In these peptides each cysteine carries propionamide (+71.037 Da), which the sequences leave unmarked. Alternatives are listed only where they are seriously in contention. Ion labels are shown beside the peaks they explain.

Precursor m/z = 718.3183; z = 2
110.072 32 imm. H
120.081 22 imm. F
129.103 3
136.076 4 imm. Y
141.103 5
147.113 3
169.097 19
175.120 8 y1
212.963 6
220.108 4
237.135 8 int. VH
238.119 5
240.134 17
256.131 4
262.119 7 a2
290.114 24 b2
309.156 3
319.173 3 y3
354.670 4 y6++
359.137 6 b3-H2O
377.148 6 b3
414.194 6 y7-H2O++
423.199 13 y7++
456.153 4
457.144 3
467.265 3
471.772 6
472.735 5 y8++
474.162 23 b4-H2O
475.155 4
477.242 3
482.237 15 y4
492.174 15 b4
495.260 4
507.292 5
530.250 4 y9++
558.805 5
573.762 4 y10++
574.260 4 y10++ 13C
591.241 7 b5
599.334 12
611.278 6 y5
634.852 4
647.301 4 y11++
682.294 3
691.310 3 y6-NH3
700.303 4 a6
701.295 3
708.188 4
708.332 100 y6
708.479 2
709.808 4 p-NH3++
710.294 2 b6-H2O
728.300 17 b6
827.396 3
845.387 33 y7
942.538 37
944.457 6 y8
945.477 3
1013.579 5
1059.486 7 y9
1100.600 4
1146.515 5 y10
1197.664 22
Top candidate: [Formyl]-NFSDVHPEYGSR [90%]
Modifications: formylation on the N-terminus; Molecular formula: C62H86N18O22; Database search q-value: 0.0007; Protein: Catalase (CAT, P00432); Observed mass: 1434.622 Da; Stretches of unproven order: G10-S11

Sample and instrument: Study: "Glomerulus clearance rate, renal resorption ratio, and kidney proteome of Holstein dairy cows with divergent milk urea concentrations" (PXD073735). The material is from Bos taurus. Recorded for this sample: strain: German Holstein; material: kidney cortex and medulla; medium: total mixed ration, 15% crude protein. The sample was digested using trypsin. The instrument was Q Exactive HF.